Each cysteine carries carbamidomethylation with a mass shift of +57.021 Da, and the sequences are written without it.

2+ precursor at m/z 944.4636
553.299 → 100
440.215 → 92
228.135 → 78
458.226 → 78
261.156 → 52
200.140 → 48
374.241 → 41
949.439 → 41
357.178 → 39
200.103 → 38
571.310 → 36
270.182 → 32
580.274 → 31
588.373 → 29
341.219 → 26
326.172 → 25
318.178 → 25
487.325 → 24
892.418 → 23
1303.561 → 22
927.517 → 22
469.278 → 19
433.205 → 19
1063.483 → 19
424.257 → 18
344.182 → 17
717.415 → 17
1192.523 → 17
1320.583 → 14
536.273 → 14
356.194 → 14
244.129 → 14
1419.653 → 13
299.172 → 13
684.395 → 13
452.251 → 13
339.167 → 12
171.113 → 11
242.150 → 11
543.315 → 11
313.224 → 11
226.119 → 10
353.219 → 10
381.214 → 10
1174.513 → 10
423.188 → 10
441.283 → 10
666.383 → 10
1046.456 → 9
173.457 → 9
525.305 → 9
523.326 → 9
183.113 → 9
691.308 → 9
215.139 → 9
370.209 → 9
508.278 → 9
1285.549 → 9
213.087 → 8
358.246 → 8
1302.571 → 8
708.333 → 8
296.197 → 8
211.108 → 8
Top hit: VGIAQVQENGPSQFDGNK (prob. 99%)
Modified residues: none
Elemental formula: C80H126N24O29
Monoisotopic mass: 1886.9123 Da
Precursor error: +0.2 ppm
Share of listed intensity explained: 39%
Bond coverage: 13 of 17
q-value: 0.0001
Measured neutral mass: 1886.913 Da
What each peak is: 261.156 -> y2; 318.178 -> y3; 433.205 -> y4; 580.274 -> y5; 708.333 -> y6; 892.418 -> y8; 949.439 -> y9; 1063.483 -> y10; 1192.523 -> y11; 1320.583 -> y12; 1419.653 -> y13; 270.182 -> b3; 341.219 -> b4; 469.278 -> b5; 244.129 -> y2-NH3; 691.308 -> y6-NH3; 1046.456 -> y10-NH3; 1174.513 -> y11-H2O; 1302.571 -> y12-H2O; 1303.561 -> y12-NH3; 452.251 -> b5-NH3; 313.224 -> a4; 441.283 -> a5; 242.150 -> int GIA; 299.172 -> int AQV; 339.167 -> int VQE-H2O; 356.194 -> int QVQ; 357.178 -> int VQE; 370.209 -> int GIAQ

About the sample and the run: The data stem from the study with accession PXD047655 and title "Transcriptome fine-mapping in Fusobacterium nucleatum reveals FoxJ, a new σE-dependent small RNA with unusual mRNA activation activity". The sample under study is from Fusobacterium nucleatum subsp. nucleatum ATCC 23726. The sample: strain: ATCC 23726; material: cells; genome: NZ_CP028109.1. Digestion protease: trypsin. MS instrument: Orbitrap Fusion | fragmentation: HCD.